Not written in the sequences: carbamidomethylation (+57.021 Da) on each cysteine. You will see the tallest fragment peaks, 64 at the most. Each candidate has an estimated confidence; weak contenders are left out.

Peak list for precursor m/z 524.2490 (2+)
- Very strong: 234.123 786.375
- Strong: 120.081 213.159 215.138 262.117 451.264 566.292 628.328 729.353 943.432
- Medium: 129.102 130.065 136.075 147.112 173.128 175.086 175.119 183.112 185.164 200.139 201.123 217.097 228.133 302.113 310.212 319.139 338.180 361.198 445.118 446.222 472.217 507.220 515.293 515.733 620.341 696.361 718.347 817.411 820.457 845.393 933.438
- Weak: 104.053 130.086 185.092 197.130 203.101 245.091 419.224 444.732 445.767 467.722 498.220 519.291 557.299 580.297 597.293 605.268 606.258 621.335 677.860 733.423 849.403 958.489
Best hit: NFGYDLYR (firm)
Theoretical neutral mass: 1046.4821 Da
Precursor mass error: +1.2 ppm
Observed mass: 1046.483 Da
Ions assigned: y1+ at 175.119 | y2+ at 338.180 | y3+ at 451.264 | y4+ at 566.292 | y5+ at 729.353 | y6+ at 786.375 | y7+ at 933.438 | b2+ at 262.117 | b3+ at 319.139 | b2-NH3+ at 245.091 | b3-NH3+ at 302.113 | a2+ at 234.123 | precursor-NH3++ at 515.733 | Imm-F at 120.081 | Imm-Y at 136.075

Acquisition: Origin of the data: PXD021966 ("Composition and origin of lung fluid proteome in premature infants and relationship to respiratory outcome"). This one is from Homo sapiens. Experimental condition: material: tracheal aspirate; clinical group: intubated premature infant with lung injury. The protease used was trypsin. Mass spectrometer Q Exactive, fragmentation HCD.